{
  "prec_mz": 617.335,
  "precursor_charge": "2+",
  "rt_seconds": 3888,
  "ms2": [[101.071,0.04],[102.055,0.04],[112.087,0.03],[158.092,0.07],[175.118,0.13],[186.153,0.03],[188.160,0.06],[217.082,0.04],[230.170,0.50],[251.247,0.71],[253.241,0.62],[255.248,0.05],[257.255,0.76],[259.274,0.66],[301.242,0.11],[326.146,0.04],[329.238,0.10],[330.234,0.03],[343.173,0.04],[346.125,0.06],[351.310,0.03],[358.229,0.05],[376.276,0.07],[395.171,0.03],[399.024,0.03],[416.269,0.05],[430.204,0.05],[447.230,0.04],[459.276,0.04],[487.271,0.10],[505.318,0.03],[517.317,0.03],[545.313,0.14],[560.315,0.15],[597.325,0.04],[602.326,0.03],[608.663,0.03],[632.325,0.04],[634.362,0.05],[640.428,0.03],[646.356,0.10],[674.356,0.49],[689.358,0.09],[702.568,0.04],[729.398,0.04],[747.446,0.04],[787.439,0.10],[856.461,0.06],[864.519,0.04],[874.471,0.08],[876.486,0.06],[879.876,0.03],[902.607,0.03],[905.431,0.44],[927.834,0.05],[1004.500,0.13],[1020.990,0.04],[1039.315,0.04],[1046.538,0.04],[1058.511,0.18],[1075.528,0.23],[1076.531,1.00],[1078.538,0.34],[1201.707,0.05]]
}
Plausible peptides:
  (tmt)-VSEELSQGR (almost certain)
Calculated mass: 1232.6564 Da; Explained intensity: 33%; Bond coverage: 7 of 8; Order not fixed by the main ion series: Q7-G8
Fragment ions:
* 101.071 = Q immonium
* 102.055 = E immonium
* 112.087 = R-NH3 immonium
* 158.092 = y1-NH3
* 175.118 = y1
* 230.170 = whole tag
* 301.242 = a1
* 329.238 = b1
* 343.173 = y3-NH3
* 346.125 = internal SEE
* 416.269 = b2
* 430.204 = y4-NH3
* 447.230 = y4
* 517.317 = a3
* 545.313 = b3
* 560.315 = y5
* 646.356 = a4
* 674.356 = b4
* 689.358 = y6
* 787.439 = b5
* 856.461 = b6-H2O
* 874.471 = b6
* 905.431 = y8

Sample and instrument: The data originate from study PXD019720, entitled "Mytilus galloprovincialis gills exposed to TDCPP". Sampled organism(s): Mytilus galloprovincialis. The sample: run type: fraction series; material: gills; mixed conditions: control, solvent control (acetone) and TDCPP 10 µg/L at 7 and 28 days; extract: high pH reversed-phase peptide fraction; fraction: fraction 1. Proteins were proteolysed with trypsin. Measured on LTQ Orbitrap Elite.